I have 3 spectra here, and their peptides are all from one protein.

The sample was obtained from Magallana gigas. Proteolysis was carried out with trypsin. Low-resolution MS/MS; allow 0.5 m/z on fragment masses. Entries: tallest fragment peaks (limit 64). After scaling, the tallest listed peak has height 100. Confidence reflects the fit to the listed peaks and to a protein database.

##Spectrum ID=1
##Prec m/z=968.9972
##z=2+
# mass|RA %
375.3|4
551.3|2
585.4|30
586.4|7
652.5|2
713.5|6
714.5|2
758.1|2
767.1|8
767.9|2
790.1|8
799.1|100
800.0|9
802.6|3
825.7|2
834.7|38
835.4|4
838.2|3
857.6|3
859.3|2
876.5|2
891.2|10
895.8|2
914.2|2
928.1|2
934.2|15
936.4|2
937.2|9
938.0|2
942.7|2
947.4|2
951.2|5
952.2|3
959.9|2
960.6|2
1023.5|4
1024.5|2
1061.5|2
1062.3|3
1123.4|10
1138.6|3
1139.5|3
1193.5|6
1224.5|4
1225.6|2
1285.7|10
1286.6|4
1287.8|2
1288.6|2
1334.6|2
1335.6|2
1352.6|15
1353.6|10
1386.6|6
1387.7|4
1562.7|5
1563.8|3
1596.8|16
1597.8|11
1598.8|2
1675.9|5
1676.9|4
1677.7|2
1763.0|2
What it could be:
  GVLAPLTM[Oxidation]DM[Oxidation]YQPILSR, 99%
Explained peaks: 375.3 [y3]; 585.4 [y5]; 713.5 [y6]; 876.5 [y7]; 1023.5 [y8]; 1138.6 [y9]; 1285.7 [y10]; 1386.6 [y11]; 1596.8 [y13]; 799.1 [y13(2+)]; 834.7 [y14(2+)]; 891.2 [y15(2+)]; 551.3 [b6]; 1061.5 [b10]; 1224.5 [b11]; 1352.6 [b12]; 1562.7 [b14]; 1675.9 [b15]; 586.4 [y5 13C]; 714.5 [y6 13C]; 1024.5 [y8 13C]; 1139.5 [y9 13C]; 1225.6 [b11 13C]; 1286.6 [y10 13C]; 1353.6 [b12 13C]; 1387.7 [y11 13C]; 1563.8 [b14 13C]; 1597.8 [y13 13C]; 1676.9 [b15 13C]

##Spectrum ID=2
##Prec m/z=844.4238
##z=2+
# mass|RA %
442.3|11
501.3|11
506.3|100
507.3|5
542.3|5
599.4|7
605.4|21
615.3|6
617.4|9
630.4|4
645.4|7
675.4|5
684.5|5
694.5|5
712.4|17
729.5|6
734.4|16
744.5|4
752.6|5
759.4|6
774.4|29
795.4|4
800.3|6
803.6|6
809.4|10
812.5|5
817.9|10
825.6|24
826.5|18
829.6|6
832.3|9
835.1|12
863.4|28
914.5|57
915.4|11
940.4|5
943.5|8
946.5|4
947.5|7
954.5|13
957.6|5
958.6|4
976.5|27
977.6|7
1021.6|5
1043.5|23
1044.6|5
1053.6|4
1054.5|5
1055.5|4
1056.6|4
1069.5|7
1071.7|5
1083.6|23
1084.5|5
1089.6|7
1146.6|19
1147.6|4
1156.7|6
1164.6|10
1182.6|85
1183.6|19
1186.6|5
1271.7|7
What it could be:
  AIEDLGLLEEVPM[Oxidation]DK, 99%
Explained peaks: 506.3 [y4]; 605.4 [y5]; 734.4 [y6]; 863.4 [y7]; 976.5 [y8]; 1089.6 [y9]; 1146.6 [y10]; 630.4 [y11(2+)]; 809.4 [y14(2+)]; 542.3 [b5]; 599.4 [b6]; 712.4 [b7]; 825.6 [b8]; 954.5 [b9]; 1083.6 [b10]; 1182.6 [b11]; 1071.7 [y9-H2O]; 694.5 [b7-H2O]; 1164.6 [b11-H2O]; 507.3 [y4 13C]; 977.6 [y8 13C]; 1084.5 [b10 13C]; 1147.6 [y10 13C]; 1183.6 [b11 13C]

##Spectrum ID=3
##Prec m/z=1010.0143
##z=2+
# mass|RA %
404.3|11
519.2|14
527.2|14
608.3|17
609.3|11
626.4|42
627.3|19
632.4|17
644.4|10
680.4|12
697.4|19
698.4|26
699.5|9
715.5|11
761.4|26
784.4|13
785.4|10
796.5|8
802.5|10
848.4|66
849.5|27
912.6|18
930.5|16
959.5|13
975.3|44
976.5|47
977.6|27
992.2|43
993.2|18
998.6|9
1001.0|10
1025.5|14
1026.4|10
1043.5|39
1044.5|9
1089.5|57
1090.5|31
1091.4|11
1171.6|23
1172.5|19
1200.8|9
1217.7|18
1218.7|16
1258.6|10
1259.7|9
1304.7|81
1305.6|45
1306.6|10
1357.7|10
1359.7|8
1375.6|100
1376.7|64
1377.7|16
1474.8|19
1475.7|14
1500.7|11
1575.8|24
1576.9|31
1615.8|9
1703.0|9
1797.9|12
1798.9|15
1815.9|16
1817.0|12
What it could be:
  NTEVTVASQLQSELDSLGK, 99%
Explained peaks: 404.3 [y4]; 519.2 [y5]; 632.4 [y6]; 761.4 [y7]; 848.4 [y8]; 976.5 [y9]; 1089.5 [y10]; 1217.7 [y11]; 1304.7 [y12]; 1375.6 [y13]; 1474.8 [y14]; 1575.8 [y15]; 644.4 [b6]; 715.5 [b7]; 802.5 [b8]; 930.5 [b9]; 1043.5 [b10]; 1171.6 [b11]; 1258.6 [b12]; 1500.7 [b14]; 1615.8 [b15]; 1815.9 [b17]; 959.5 [y9-NH3]; 1357.7 [y13-H2O]; 527.2 [b5-H2O]; 626.4 [b6-H2O]; 697.4 [b7-H2O]; 698.4 [b7-NH3]; 784.4 [b8-H2O]; 1025.5 [b10-H2O]; 1797.9 [b17-H2O]; 1798.9 [b17-NH3]; 1001.0 [precursor-H2O(2+)]; 699.5 [b7-NH3 13C]; 849.5 [y8 13C]; 977.6 [y9 13C]; 1026.4 [b10-H2O 13C]; 1044.5 [b10 13C]; 1090.5 [y10 13C]; 1172.5 [b11 13C]; 1218.7 [y11 13C]; 1259.7 [b12 13C]; 1305.6 [y12 13C]; 1376.7 [y13 13C]; 1475.7 [y14 13C]; 1817.0 [b17 13C]

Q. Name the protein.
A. Alpha-aminoadipic semialdehyde synthase, mitochondrial (CGI_10022642, K1Q1Q9).

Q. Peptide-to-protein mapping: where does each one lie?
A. NTEVTVASQLQSELDSLGK (486-504), AIEDLGLLEEVPMDK (777-791), GVLAPLTMDMYQPILSR (875-891).

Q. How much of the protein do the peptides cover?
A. 6%, that is 51 of 906 residues.